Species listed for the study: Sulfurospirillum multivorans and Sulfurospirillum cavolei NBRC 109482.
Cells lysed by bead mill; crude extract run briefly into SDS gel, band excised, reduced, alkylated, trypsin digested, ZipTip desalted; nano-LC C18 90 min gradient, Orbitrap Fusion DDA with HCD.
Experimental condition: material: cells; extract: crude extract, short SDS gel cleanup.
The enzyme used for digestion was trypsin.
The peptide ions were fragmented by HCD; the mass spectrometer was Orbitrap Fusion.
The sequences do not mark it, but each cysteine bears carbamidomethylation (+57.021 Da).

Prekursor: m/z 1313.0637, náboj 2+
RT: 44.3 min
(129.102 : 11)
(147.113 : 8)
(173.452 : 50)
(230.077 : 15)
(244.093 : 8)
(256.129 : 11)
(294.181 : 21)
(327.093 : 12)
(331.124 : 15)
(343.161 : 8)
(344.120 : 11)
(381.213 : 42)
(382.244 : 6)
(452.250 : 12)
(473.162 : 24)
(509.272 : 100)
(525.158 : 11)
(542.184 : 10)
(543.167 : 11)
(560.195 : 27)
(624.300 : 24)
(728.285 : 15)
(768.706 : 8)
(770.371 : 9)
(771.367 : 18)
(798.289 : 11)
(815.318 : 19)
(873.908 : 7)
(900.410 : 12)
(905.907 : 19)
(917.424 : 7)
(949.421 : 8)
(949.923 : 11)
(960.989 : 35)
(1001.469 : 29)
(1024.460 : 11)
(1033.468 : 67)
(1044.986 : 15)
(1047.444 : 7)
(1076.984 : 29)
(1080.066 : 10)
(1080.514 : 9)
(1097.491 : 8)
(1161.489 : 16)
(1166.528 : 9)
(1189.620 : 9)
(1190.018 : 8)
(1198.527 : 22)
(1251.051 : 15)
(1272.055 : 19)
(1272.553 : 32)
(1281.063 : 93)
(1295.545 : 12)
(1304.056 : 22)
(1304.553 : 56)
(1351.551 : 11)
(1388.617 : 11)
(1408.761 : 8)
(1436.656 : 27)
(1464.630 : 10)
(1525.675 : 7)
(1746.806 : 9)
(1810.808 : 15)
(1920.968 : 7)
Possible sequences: {"NDNESPASPTSHNINM(ox)EFDGASFK": 0.99}
Mods: oxidation on M16
Elemental formula: C109H161N31O43S
Precursor mass error: +1.6 ppm
Bond coverage: 19 of 23
Labelled peaks:
129.102,y1-H2O
147.113,y1
230.077,b2
244.093,int(NE)
256.129,int(SPA)
294.181,y2
327.093,b3-NH3
331.124,int(NES)
343.161,int(SPAS)
344.120,b3
381.213,y3
452.250,y4
473.162,b4
509.272,y5
542.184,b5-H2O
543.167,b5-NH3
560.195,b5
624.300,y6
728.285,b7
771.367,y7
798.289,b8-NH3
815.318,b8
873.908,y16-CH4SO 2+
900.410,y8
905.907,y16 2+
917.424,y17-CH4SO 2+
949.421,y17 2+
949.923,y17 2+ M+1
1001.469,y19-CH4SO 2+
1024.460,y19-H2O 2+
1033.468,y19 2+
1044.986,y20-CH4SO 2+
1047.444,y9
1076.984,y20 2+
1097.491,y10-CH4SO
1161.489,y10
1166.528,y22-CH4SO 2+
1190.018,y22-NH3 2+
1198.527,y22 2+
1281.063,p-CH4SO 2+
1304.056,p-H2O 2+
1304.553,p-NH3 2+
1351.551,b13
1388.617,y12
1464.630,b14
1525.675,y13
1746.806,y16-CH4SO
1810.808,y16